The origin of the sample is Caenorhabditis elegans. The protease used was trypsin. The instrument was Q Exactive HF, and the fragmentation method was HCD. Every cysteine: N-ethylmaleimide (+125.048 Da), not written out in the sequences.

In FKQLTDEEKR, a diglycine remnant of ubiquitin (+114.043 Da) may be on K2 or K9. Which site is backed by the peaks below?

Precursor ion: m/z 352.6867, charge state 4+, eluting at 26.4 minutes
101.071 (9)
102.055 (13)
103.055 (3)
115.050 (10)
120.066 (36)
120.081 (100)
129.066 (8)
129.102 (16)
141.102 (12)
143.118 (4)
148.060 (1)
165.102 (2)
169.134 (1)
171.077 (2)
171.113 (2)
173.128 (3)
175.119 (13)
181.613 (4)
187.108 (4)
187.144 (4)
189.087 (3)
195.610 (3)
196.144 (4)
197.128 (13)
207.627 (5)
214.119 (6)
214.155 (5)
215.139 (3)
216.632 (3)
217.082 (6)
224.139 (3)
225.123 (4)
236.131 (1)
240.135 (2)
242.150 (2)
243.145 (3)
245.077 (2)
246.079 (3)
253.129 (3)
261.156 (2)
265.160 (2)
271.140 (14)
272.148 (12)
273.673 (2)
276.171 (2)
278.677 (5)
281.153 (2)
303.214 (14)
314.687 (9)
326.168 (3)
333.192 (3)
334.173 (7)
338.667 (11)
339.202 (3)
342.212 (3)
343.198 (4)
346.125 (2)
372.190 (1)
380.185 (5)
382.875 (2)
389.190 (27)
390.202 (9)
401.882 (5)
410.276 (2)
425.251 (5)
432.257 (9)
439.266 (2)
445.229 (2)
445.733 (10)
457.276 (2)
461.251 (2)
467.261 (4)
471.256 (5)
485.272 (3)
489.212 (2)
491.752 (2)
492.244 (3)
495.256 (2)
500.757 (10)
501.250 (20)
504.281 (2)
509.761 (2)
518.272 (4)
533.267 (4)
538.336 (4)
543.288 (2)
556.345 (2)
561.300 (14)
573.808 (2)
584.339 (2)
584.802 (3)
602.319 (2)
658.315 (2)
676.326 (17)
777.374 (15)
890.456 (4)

The peptide is FK[+114.0429]QLTDEEKR; the site is K2. There is a fit between y6 2+ at 389.190, y5 at 676.326 and y6 at 777.374 and K2, and none between y6 2+ at 389.190, y5 at 676.326 and y6 at 777.374 and K9.

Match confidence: 0.99
Fragment ions:
101.071  immonium Q
102.055  immonium E
120.081  immonium F
175.119  y1
187.144  int LT-CO
189.087  int TD-CO
195.610  b2 2+
197.128  int LT-H2O
207.627  y3-H2O 2+
214.155  int QL-CO
215.139  int LT
216.632  y3 2+
217.082  int TD
242.150  int QL
245.077  int DE
272.148  y4-H2O 2+
281.153  y4 2+
303.214  y2
338.667  y5 2+
343.198  int QLT
346.125  int TDE
380.185  y6-H2O 2+
389.190  y6 2+
432.257  y3
445.733  y7 2+
500.757  y8-H2O 2+
501.250  b3-NH3
509.761  y8 2+
518.272  b3
543.288  y4-H2O
561.300  y4
658.315  y5-H2O
676.326  y5
777.374  y6
890.456  y7